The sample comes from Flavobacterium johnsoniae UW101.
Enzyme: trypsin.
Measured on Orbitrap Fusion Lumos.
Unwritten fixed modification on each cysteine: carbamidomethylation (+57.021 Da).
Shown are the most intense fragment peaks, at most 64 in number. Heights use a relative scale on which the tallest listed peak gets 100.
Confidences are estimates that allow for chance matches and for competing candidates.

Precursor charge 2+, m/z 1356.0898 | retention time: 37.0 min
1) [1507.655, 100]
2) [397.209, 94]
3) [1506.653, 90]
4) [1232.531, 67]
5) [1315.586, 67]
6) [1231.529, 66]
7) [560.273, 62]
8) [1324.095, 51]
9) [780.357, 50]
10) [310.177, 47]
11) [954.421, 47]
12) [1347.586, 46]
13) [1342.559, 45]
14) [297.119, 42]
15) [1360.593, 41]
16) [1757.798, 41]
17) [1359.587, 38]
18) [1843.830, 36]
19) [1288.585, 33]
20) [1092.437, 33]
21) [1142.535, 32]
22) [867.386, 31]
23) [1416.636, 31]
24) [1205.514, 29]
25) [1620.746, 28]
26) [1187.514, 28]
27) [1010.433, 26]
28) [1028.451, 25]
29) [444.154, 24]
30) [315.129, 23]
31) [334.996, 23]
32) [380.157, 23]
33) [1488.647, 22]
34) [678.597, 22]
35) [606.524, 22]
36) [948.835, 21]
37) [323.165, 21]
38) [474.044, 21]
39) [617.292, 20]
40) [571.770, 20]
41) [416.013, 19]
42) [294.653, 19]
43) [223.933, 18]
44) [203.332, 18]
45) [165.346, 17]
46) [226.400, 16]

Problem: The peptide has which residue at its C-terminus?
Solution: K = lysine.

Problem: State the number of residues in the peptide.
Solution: 24 residues long.

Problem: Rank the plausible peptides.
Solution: ENAM(ox)STAFSHIFQGGYSSGYYSYK (confidence 0.99)

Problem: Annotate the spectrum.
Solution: 297.119 b3-H2O | 310.177 y2 | 315.129 b3 | 397.209 y3 | 444.154 b4-H2O | 560.273 y4 | 780.357 y6 | 867.386 y7 | 954.421 y8 | 1028.451 b10-CH4SO | 1092.437 b10 | 1187.514 b11-H2O | 1231.529 y11 | 1232.531 y11 iso1 | 1324.095 p-CH4SO(2+) | 1342.559 y12-NH3 | 1347.586 p-NH3(2+) | 1359.587 y12 | 1360.593 y12 iso1 | 1488.647 y13-H2O | 1506.653 y13 | 1507.655 y13 iso1 | 1843.830 y16

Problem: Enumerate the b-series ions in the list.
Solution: b3 and b10.

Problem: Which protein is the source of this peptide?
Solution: Peptidase family M3 Oligopeptidase A (Fjoh_0429, A5FMU9), residues 588 to 611.

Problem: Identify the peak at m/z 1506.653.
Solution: m/z 1506.653 corresponds to y13, i.e. the last 13 residues (FQGGYSSGYYSYK), charge 1+.